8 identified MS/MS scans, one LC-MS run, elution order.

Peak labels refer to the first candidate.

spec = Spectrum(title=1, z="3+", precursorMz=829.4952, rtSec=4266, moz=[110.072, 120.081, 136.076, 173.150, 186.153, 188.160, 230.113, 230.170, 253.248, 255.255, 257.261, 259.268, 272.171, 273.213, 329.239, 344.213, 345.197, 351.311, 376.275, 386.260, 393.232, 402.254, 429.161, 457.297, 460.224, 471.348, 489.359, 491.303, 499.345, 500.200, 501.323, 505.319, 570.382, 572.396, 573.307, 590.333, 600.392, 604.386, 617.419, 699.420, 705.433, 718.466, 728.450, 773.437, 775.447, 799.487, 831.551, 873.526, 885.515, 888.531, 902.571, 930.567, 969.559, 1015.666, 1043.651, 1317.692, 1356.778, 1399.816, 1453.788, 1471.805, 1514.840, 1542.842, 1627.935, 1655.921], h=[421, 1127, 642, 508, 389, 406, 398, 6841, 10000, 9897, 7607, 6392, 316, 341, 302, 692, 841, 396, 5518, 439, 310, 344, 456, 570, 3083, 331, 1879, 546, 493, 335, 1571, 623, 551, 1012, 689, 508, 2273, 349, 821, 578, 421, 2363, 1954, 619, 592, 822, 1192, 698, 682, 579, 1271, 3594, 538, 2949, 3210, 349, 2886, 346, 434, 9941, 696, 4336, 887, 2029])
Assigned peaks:
376.28: y1
489.36: y2
617.42: y3
718.47: y4
831.55: y5
1015.67: y7
345.20: b1
460.22: b2
573.31: b3
930.57: b4
1043.65: b5
1356.78: b8
1471.81: b9
1542.84: b10
1655.92: b11
471.35: y2-18
600.39: y3-17
1453.79: b9-18
902.57: a4
1514.84: a10
1627.94: a11
230.11: int TQ
429.16: int PTDD
500.20: int PTDDA
230.17: cleaved tag
Proposed peptides: {"[TMT6plex]-DDLK[TMT6plex]LPTDDALLTQIK[TMT6plex]": 0.99}

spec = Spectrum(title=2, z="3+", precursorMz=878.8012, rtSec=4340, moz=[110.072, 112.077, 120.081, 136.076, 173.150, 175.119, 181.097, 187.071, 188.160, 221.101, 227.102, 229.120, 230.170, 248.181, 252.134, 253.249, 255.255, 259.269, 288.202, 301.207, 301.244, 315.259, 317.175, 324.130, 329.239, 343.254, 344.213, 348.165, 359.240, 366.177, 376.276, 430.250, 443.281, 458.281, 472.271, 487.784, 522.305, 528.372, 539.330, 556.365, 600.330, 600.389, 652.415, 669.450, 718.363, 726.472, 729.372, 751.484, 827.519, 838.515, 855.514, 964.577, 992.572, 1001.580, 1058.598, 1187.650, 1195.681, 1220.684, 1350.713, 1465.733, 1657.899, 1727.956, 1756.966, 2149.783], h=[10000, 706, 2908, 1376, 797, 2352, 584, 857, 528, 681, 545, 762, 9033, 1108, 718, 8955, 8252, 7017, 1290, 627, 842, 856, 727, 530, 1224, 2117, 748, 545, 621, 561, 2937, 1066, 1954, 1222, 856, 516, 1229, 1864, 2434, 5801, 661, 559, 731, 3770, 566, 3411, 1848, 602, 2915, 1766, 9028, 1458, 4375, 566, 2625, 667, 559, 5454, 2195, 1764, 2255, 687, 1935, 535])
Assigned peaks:
175.12: y1
288.20: y2
359.24: y3
329.24: b1
443.28: b2
556.37: b3
669.45: b4
726.47: b5
855.51: b6
992.57: b7
1220.68: b9
539.33: y5-64
652.42: y6-64
751.48: y7-64
838.52: y8-64
1001.58: y9-64
1058.60: y10-64
1187.65: y11-64
1350.71: y12-64
1465.73: y13-64
487.78: b7-18^2
301.24: a1
528.37: a3
827.52: a6
964.58: a7
187.07: int GE
229.12: int ID
324.13: int GEH
366.18: int HID
110.07: imm H
136.08: imm Y
230.17: cleaved tag
Proposed peptides: {"[TMT6plex]-VNLIGEHIDYEGYSVLPM[Oxidation]AIR": 0.99}

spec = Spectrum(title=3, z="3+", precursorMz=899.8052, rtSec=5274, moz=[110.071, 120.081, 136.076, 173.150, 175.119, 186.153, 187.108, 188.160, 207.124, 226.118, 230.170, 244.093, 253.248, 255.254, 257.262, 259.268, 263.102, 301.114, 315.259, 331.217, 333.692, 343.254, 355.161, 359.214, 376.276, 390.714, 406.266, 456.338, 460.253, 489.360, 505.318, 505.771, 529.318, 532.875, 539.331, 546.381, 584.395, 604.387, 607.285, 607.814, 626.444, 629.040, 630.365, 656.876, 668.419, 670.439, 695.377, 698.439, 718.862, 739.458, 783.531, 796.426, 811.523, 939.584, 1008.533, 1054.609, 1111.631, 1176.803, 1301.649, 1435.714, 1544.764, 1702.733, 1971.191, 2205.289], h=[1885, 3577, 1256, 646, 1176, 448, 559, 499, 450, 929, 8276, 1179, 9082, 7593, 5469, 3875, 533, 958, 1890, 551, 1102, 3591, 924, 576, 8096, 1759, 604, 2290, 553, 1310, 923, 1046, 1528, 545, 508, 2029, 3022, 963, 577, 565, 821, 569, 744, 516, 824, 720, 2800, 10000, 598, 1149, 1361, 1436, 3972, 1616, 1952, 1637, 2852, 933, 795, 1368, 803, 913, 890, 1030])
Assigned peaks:
376.28: y1
489.36: y2
546.38: y3
695.38: y4
796.43: y5
343.25: b1
456.34: b2
584.40: b3
698.44: b4
811.52: b5
939.58: b6
1054.61: b7
1111.63: b8
315.26: a1
783.53: a5
187.11: int VS
244.09: int QD
263.10: int FD
301.11: int QDG
120.08: imm F
230.17: cleaved tag
Proposed peptides: {"[+229.1629]-ILQNIQDGVFDVSNETC[+45.9877]GIK[+229.1629]": 0.90}

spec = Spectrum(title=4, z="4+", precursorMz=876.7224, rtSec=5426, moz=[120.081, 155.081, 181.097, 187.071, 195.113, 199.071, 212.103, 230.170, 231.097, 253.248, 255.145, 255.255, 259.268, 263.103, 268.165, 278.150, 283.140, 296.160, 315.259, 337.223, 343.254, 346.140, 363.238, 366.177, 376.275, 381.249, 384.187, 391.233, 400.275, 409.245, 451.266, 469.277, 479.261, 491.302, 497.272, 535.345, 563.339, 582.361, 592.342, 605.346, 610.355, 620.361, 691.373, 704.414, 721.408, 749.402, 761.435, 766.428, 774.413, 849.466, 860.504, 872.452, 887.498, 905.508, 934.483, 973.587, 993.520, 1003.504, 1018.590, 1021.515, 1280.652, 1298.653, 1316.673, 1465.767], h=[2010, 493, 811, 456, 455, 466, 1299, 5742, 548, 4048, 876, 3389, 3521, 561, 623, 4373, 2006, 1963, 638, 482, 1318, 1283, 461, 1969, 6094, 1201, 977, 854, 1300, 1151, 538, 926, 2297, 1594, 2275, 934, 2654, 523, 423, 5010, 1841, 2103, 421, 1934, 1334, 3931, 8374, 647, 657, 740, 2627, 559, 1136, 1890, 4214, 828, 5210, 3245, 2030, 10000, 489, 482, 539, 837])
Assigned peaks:
376.28: y1
491.30: y2
605.35: y3
704.41: y4
761.44: y5
860.50: y6
973.59: y7
1465.77: y11
343.25: b1
400.28: b2
563.34: b3
620.36: b4
749.40: b5
934.48: b7
1021.52: b8
1316.67: b11
1003.50: b8-18
1298.65: b11-18
315.26: a1
535.35: a3
721.41: a5
993.52: a8
155.08: int PG
187.07: int GE
195.11: int PP
212.10: int PGG
231.10: int TE
263.10: int FD
268.17: int IPG
278.15: int PPT-18
283.14: int PGGA
296.16: int PPT
384.19: int PGGAT
409.25: int PPTI
497.27: int PGGATL
120.08: imm F
230.17: cleaved tag
Proposed peptides: {"[TMT6plex]-LGYGEQGSPPTIPGGATLIFDTELVGVNDK[TMT6plex]": 0.99}

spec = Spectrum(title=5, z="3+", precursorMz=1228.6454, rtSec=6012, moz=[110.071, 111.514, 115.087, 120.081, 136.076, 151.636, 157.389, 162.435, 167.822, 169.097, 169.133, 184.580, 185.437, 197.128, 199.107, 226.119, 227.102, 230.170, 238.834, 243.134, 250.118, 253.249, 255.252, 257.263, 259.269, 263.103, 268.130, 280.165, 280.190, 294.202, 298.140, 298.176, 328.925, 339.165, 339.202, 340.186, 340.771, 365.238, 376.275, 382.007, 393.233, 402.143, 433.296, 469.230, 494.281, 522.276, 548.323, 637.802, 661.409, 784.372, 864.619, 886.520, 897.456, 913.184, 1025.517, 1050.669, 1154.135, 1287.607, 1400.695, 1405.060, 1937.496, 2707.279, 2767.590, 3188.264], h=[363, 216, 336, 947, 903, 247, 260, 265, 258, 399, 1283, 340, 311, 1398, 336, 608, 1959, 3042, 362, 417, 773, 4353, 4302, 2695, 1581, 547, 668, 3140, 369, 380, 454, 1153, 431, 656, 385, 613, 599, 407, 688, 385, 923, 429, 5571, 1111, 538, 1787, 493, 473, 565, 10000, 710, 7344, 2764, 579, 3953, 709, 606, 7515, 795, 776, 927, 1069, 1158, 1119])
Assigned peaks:
376.28: y1
433.30: y2
548.32: y3
661.41: y4
886.52: y6
393.23: b1
522.28: b2
784.37: b4
897.46: b5
1025.52: b6
1287.61: b8
1400.70: b9
365.24: a1
494.28: a2
169.10: int AP
169.13: int PV-28
197.13: int PV
199.11: int PE-28
226.12: int PQ
227.10: int PE
243.13: int EL
263.10: int FD
280.17: int PVT-18
298.14: int APE
298.18: int PVT
339.20: int LPQ
340.19: int PEL
469.23: int PELE
120.08: imm F
136.08: imm Y
230.17: cleaved tag
Proposed peptides: {"[TMT6plex]-YEFDLQFDIPVTYPSTAPELELPQLDGK[TMT6plex]": 0.90}

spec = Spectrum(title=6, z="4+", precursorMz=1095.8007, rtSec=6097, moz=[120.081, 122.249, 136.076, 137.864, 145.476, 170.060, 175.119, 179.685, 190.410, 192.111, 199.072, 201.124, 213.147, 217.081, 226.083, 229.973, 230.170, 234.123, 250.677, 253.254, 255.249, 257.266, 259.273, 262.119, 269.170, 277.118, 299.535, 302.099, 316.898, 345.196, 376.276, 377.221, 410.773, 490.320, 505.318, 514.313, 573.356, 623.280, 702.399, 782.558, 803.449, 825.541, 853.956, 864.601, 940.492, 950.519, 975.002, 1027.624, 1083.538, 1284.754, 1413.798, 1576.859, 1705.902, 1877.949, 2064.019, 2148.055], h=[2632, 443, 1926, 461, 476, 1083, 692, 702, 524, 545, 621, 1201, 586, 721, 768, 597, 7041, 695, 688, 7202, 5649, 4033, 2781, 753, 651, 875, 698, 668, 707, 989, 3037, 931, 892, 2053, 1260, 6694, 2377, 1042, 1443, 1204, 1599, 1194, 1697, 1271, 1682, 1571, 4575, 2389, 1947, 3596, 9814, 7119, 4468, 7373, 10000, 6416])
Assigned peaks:
376.28: y1
490.32: y2
345.20: b1
1027.62: b5
514.31: b5^2
1284.75: b8
1413.80: b9
1576.86: b10
1705.90: b11
1877.95: b13
975.00: b14^2
2064.02: b15
573.36: y3-64
702.40: y4-64
803.45: y5-64
950.52: y6-64
2148.06: b16-17
199.07: int SE-18
201.12: int TV
217.08: int SE
234.12: int NF-28
262.12: int NF
277.12: int EF
302.10: int EGD
120.08: imm F
136.08: imm Y
230.17: cleaved tag
Proposed peptides: {"[TMT6plex]-DK[TMT6plex]LPDIGSEYEGDADTVSDAVEFVLQNFTEM[Oxidation]NK[TMT6plex]": 0.90}

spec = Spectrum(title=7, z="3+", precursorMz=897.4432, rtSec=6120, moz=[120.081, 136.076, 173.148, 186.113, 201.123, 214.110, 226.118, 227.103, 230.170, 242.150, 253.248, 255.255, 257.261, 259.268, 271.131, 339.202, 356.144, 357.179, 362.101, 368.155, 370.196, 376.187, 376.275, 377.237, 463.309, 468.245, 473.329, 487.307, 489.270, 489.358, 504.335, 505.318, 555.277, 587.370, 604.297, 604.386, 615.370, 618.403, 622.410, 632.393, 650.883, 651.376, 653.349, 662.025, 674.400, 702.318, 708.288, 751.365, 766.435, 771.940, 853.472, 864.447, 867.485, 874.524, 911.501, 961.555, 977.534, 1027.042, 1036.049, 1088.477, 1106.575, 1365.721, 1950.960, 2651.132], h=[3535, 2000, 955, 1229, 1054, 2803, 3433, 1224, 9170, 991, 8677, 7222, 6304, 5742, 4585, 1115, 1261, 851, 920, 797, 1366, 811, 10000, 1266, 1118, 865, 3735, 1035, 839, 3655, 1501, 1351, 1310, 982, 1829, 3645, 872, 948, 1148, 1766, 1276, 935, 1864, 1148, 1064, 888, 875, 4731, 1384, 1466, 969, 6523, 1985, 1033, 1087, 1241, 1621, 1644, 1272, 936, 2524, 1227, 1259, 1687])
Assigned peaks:
376.28: y1
504.34: y2
632.39: y3
874.52: y5
961.56: y6
604.30: b3
751.37: b4
864.45: b5
977.53: b6
1106.58: b7
487.31: y2-17
615.37: y3-17
362.10: int MDD
120.08: imm F
230.17: cleaved tag
Proposed peptides: {"[+229.1629]-NMEFLIEC[+45.9877]MDDLSLEQQK[+229.1629]": 0.90}

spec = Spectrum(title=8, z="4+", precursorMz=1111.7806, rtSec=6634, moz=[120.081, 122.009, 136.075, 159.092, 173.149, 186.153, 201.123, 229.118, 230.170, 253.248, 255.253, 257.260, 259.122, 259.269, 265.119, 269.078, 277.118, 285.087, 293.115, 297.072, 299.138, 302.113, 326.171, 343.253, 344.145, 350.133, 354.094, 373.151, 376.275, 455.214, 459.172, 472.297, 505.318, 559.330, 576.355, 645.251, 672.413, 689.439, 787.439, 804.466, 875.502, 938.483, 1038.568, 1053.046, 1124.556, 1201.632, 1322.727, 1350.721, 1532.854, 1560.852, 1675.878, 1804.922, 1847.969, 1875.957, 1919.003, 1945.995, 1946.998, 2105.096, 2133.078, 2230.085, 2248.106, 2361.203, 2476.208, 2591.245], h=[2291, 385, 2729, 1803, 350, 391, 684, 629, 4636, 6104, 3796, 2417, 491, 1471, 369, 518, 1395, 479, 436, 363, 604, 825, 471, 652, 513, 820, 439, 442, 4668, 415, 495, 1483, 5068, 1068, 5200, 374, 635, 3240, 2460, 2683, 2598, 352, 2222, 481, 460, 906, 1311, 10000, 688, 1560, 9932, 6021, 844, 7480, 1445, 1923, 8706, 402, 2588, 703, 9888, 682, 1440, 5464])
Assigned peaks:
376.28: y1
505.32: y2
576.36: y3
689.44: y4
804.47: y5
875.50: y6
1038.57: y7
1201.63: y8
343.25: b1
472.30: b2
559.33: b3
672.41: b4
787.44: b5
1350.72: b8
1560.85: b10
1675.88: b11
1804.92: b12
1875.96: b13
938.48: b13^2
1947.00: b14
2133.08: b15
2248.11: b16
1124.56: b16^2
2361.20: b17
2476.21: b18
2591.25: b19
2230.09: b16-18
1322.73: a8
1532.85: a10
1847.97: a13
1919.00: a14
201.12: int SI
229.12: int ID
265.12: int EY-28
269.08: int C[+45.9877]F-28
277.12: int FE
293.12: int EY
297.07: int C[+45.9877]F
302.11: int WD
326.17: int PLD
344.15: int DID
350.13: int YAD
354.09: int GC[+45.9877]F
373.15: int AWD
455.21: int PLDE
459.17: int DIDD
120.08: imm F
136.08: imm Y
159.09: imm W
230.17: cleaved tag
Proposed peptides: {"[+229.1629]-LESIDC[+45.9877]GK[+229.1629]PLDEAAWDIDDVAGC[+45.9877]FEYYADLAEK[+229.1629]": 0.90}

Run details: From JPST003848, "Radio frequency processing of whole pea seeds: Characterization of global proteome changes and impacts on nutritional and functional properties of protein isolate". Sample source (organism): Lathyrus oleraceus subsp. oleraceus. Conditions of this sample: material: seed protein isolate. The protease used was trypsin. Instrument used: Q Exactive.